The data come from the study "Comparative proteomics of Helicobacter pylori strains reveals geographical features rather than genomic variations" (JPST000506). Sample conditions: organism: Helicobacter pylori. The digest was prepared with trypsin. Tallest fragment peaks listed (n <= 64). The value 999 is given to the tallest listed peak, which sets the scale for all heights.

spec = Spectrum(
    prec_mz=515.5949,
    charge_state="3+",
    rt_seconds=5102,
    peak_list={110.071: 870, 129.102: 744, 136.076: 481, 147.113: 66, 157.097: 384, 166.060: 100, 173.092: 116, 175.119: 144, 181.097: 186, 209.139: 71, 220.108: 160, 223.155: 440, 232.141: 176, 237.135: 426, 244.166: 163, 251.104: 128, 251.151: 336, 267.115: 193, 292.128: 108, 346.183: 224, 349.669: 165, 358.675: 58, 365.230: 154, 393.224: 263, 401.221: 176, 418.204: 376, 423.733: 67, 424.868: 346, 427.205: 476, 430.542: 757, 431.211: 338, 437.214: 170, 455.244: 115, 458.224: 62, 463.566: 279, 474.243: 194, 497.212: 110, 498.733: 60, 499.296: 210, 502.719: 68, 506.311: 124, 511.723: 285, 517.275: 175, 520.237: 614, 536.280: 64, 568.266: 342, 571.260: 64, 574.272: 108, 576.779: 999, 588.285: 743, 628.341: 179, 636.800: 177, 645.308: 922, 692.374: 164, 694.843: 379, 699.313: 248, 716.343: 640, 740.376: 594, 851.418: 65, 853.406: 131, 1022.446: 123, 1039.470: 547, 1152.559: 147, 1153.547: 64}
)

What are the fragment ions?
576.78: y10++; 645.31: y11++; 110.07: immonium H; 430.54: y11+++; 129.10: a2; 588.29: y5; 716.34: y6; 520.24: y9++; 1039.47: y9; 427.21: y7++; 223.16: HI-CO internal; 237.14: VH internal; 157.10: b2; 694.84: y12++; 568.27: y10-NH3++; 251.15: HI internal; 511.72: y9-NH3++; 463.57: y12+++; 393.22: b4; 699.31: y6-NH3; 346.18: y3; 474.24: y4; 636.80: y11-NH3++; 232.14: y2; 437.21: HIGE internal; 692.37: b7; 365.23: a4; 1152.56: y10; 175.12: y1; 853.41: y7; 506.31: b5; 1022.45: y9-NH3; 209.14: VH-CO internal; 571.26: y5-NH3; 358.68: y6++

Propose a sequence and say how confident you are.
GVVHIGEHQNQNGR (99%)